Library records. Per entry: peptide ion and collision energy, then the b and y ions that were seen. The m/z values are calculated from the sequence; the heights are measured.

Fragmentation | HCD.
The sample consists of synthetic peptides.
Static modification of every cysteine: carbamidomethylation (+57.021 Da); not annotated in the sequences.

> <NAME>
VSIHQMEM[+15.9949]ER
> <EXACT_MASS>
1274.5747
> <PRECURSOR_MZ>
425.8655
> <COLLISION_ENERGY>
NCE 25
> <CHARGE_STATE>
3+
Peak m/z | Intensity | ion
175.119 | 29 | y_1
187.108 | 61 | b_2
283.158 | 6 | b_5^2
290.623 | 2 | y_4^2
304.162 | 15 | y_2
348.679 | 3 | b_6^2
356.144 | 4 | y_5^2
413.200 | 2 | b_7^2
420.173 | 8 | y_6^2
437.251 | 20 | b_4
451.197 | 51 | y_3
488.702 | 537 | y_7^2
545.244 | 217 | y_8^2
551.239 | 2 | b_9^2
565.309 | 25 | b_5
580.240 | 150 | y_4
588.760 | 1000 | y_9^2
696.350 | 4 | b_6
711.280 | 98 | y_5
825.392 | 3 | b_7
839.339 | 155 | y_6
976.398 | 28 | y_7

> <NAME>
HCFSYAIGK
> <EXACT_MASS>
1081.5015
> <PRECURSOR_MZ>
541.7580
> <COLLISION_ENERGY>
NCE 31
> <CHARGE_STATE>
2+
Peak m/z | Intensity | ion
147.113 | 231 | y_1
204.134 | 1000 | y_2
298.097 | 545 | b_2
317.218 | 262 | y_3
383.652 | 38 | b_6^2
388.255 | 129 | y_4
445.165 | 91 | b_3
473.229 | 33 | y_8^2
532.197 | 89 | b_4
551.319 | 61 | y_5
638.351 | 143 | y_6
695.261 | 217 | b_5
766.298 | 813 | b_6
785.419 | 458 | y_7
879.382 | 275 | b_7
936.403 | 83 | b_8
945.450 | 595 | y_8

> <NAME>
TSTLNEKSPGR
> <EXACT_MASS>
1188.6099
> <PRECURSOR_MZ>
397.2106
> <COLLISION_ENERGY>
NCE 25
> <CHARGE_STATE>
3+
Peak m/z | Intensity | ion
165.100 | 24 | y_3^2
175.119 | 22 | y_1
189.087 | 190 | b_2
329.193 | 148 | y_3
394.206 | 144 | y_7^2
416.225 | 204 | y_4
450.749 | 196 | y_8^2
501.272 | 1000 | y_9^2
544.320 | 74 | y_5
544.788 | 844 | y_10^2
673.363 | 52 | y_6
787.406 | 83 | y_7

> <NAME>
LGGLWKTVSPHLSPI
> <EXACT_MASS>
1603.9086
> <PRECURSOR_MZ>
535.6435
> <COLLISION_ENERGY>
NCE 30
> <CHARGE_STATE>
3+
Peak m/z | Intensity | ion
132.102 | 104 | y_1
171.113 | 230 | b_2
228.134 | 154 | b_3
229.155 | 1000 | y_2
316.187 | 208 | y_3
341.218 | 77 | b_4
378.724 | 25 | b_7^2
539.816 | 30 | y_10^2
566.330 | 67 | y_5
588.830 | 599 | b_11^2
632.856 | 305 | y_11^2
645.372 | 205 | b_12^2
655.393 | 33 | b_6
663.382 | 161 | y_6
688.888 | 849 | b_13^2
689.398 | 641 | y_12^2
717.909 | 107 | y_13^2
737.414 | 174 | b_14^2
746.420 | 500 | y_14^2
750.414 | 147 | y_7
756.440 | 107 | b_7
849.483 | 42 | y_8
855.509 | 48 | b_8
942.541 | 67 | b_9
950.531 | 103 | y_9
1039.594 | 34 | b_10
1078.625 | 27 | y_10
1176.652 | 69 | b_11

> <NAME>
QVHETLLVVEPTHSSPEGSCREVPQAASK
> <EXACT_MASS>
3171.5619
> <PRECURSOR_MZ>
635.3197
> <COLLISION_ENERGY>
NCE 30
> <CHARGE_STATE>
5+
Peak m/z | Intensity | ion
147.113 | 134 | y_1
228.134 | 46 | b_2
234.145 | 119 | y_2
298.145 | 46 | b_5^2
305.182 | 31 | y_3
354.687 | 40 | b_6^2
376.219 | 34 | y_4
411.229 | 48 | b_7^2
460.764 | 57 | b_8^2
494.236 | 35 | b_4
505.912 | 25 | y_14^3
553.290 | 33 | b_15^3
573.290 | 29 | y_10^2
595.283 | 214 | b_5
601.330 | 63 | y_6
609.620 | 289 | y_17^3
616.806 | 36 | y_11^2
643.302 | 81 | y_18^3
645.317 | 125 | y_12^2
675.653 | 1000 | y_19^3
708.367 | 440 | b_6
718.668 | 248 | y_20^3
751.690 | 637 | y_21^3
758.365 | 142 | y_14^2
784.713 | 385 | y_22^3
801.881 | 112 | y_15^2
821.452 | 439 | b_7
845.397 | 205 | y_16^2
913.926 | 68 | y_17^2
920.520 | 177 | b_8
964.450 | 66 | y_18^2
1012.976 | 206 | y_19^2

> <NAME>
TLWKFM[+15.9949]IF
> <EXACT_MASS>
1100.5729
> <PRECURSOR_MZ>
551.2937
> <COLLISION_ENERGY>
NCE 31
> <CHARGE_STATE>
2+
Peak m/z | Intensity | ion
166.086 | 439 | y_1
215.139 | 682 | b_2
279.170 | 129 | y_2
401.218 | 42 | b_3
412.212 | 88 | b_6^2
426.206 | 68 | y_3
444.228 | 32 | y_6^2
500.770 | 10 | y_7^2
529.313 | 29 | b_4
573.274 | 152 | y_4
676.382 | 79 | b_5
701.369 | 247 | y_5
823.417 | 549 | b_6
887.448 | 1000 | y_6
936.501 | 94 | b_7
1000.532 | 23 | y_7

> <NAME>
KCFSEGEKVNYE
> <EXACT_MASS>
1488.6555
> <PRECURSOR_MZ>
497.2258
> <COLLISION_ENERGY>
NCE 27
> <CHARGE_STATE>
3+
Peak m/z | Intensity | ion
148.060 | 1000 | y_1
289.133 | 62 | b_2
311.124 | 224 | y_2
326.642 | 29 | b_5^2
425.167 | 15 | y_3
436.201 | 139 | b_3
523.233 | 173 | b_4
533.255 | 107 | b_9^2
590.277 | 799 | b_10^2
652.276 | 138 | b_5
671.808 | 253 | b_11^2
709.297 | 59 | b_6
838.340 | 251 | b_7
966.435 | 40 | b_8

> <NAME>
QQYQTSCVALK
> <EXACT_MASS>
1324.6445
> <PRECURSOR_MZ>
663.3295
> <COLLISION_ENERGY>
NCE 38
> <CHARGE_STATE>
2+
Peak m/z | Intensity | ion
147.113 | 1000 | y_1
257.124 | 375 | b_2
260.197 | 709 | y_2
331.234 | 873 | y_3
420.188 | 232 | b_3
430.302 | 318 | y_4
548.246 | 37 | b_4
590.333 | 285 | y_5
649.294 | 8 | b_5
677.365 | 546 | y_6
778.413 | 805 | y_7
906.471 | 183 | y_8
1069.535 | 262 | y_9

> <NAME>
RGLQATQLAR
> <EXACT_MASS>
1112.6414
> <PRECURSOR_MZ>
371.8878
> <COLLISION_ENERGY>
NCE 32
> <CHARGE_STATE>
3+
Peak m/z | Intensity | ion
175.119 | 631 | y_1
180.124 | 14 | y_3^2
214.130 | 138 | b_2
228.140 | 127 | b_4^2
246.156 | 510 | y_2
263.658 | 13 | b_5^2
294.677 | 11 | y_5^2
314.182 | 68 | b_6^2
327.214 | 810 | b_3
359.240 | 769 | y_3
455.272 | 1000 | b_4
470.272 | 536 | b_9^2
487.299 | 793 | y_4
526.310 | 431 | b_5
588.346 | 327 | y_5
627.357 | 78 | b_6
659.383 | 149 | y_6
755.416 | 39 | b_7

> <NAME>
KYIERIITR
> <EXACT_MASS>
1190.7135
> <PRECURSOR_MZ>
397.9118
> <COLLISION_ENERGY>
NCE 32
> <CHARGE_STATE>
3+
Peak m/z | Intensity | ion
175.119 | 109 | y_1
276.167 | 28 | y_2
292.166 | 3 | b_2
329.722 | 74 | y_5^2
389.251 | 41 | y_3
394.243 | 50 | y_6^2
450.785 | 325 | y_7^2
502.335 | 59 | y_4
509.308 | 3 | b_8^2
532.317 | 1000 | y_8^2
534.292 | 6 | b_4
787.478 | 5 | y_6

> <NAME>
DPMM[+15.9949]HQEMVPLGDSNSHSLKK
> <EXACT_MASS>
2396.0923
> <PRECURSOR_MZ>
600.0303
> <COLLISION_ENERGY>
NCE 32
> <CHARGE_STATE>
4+
Peak m/z | Intensity | ion
147.113 | 460 | y_1
213.087 | 187 | b_2
275.208 | 160 | y_2
344.127 | 378 | b_3
428.230 | 453 | y_12^3
443.165 | 282 | b_7^2
450.749 | 90 | y_8^2
475.324 | 139 | y_4
508.685 | 229 | b_8^2
536.773 | 340 | y_10^2
593.315 | 384 | y_11^2
612.383 | 131 | y_5
641.841 | 1000 | y_12^2
885.323 | 231 | b_7
900.490 | 184 | y_8
1015.517 | 177 | y_9
1016.363 | 246 | b_8
1072.538 | 288 | y_10
1115.432 | 167 | b_9
1185.622 | 97 | y_11

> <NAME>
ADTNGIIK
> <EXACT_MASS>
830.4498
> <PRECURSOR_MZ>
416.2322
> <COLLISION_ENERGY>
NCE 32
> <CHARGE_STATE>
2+
Peak m/z | Intensity | ion
147.113 | 701 | y_1
187.071 | 664 | b_2
260.197 | 792 | y_2
288.119 | 38 | b_3
373.281 | 92 | y_3
430.302 | 420 | y_4
459.183 | 31 | b_5
544.345 | 375 | y_5
572.267 | 11 | b_6
645.393 | 1000 | y_6
760.420 | 482 | y_7

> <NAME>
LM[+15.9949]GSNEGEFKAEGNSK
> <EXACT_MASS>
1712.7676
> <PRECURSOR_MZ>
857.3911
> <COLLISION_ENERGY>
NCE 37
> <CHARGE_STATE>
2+
Peak m/z | Intensity | ion
147.113 | 185 | y_1
234.145 | 548 | y_2
261.127 | 598 | b_2
318.148 | 232 | b_3
348.188 | 199 | y_3
405.209 | 669 | y_4
533.762 | 123 | y_10^2
534.252 | 644 | y_5
598.283 | 112 | y_11^2
605.289 | 1000 | y_6
727.331 | 142 | y_14^2
733.384 | 450 | y_7
880.452 | 562 | y_8
1009.495 | 131 | y_9
1066.516 | 708 | y_10
1195.559 | 236 | y_11
1309.573 | 233 | b_12
1453.655 | 587 | y_14